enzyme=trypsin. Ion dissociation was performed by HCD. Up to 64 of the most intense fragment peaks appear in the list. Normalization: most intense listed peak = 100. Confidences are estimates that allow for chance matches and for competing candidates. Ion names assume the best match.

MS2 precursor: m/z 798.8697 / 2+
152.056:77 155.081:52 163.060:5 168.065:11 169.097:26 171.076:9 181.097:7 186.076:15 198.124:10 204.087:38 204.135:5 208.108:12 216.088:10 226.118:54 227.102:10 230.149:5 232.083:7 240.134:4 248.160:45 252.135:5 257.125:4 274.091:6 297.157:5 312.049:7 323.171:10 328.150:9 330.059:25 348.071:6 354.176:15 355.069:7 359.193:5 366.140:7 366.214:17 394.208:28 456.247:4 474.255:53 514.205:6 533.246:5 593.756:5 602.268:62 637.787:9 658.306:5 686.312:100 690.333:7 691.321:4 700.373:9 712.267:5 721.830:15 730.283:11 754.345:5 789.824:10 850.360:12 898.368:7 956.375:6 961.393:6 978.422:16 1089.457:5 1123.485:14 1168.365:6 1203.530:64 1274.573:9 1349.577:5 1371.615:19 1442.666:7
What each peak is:
* 155.081 = b2
* 169.097 = int PA
* 198.124 = a3
* 208.108 = b3-18
* 226.118 = b3
* 227.102 = int EP
* 230.149 = y2-18
* 240.134 = int APA
* 248.160 = y2
* 257.125 = int QQ
* 297.157 = int APQ
* 323.171 = b4
* 328.150 = int PET
* 354.176 = int PQQ
* 359.193 = y3-18
* 366.214 = a5
* 394.208 = b5
* 456.247 = y4-18
* 474.255 = y4
* 514.205 = int PQQC[Carbamidomethyl]
* 593.756 = y10-17^2+
* 602.268 = y10^2+
* 637.787 = y11^2+
* 686.312 = y12^2+
* 690.333 = y6
* 721.830 = y13^2+
* 730.283 = int PQQC[Carbamidomethyl]SE
* 850.360 = y7
* 961.393 = y8-17
* 978.422 = y8
* 1089.457 = y9-17
* 1123.485 = b11
* 1203.530 = y10
* 1274.573 = y11
* 1349.577 = b13
* 1371.615 = y12
* 1442.666 = y13
Potential peptides:
1. GPAPAPQQC[Carbamidomethyl]SEPETK [99%]
Molecular formula: C66H105N19O25S
Theoretical neutral mass: 1595.7250 Da
Backbone bonds with an ion: 9 of 14
Precursor neutral mass: 1595.725 Da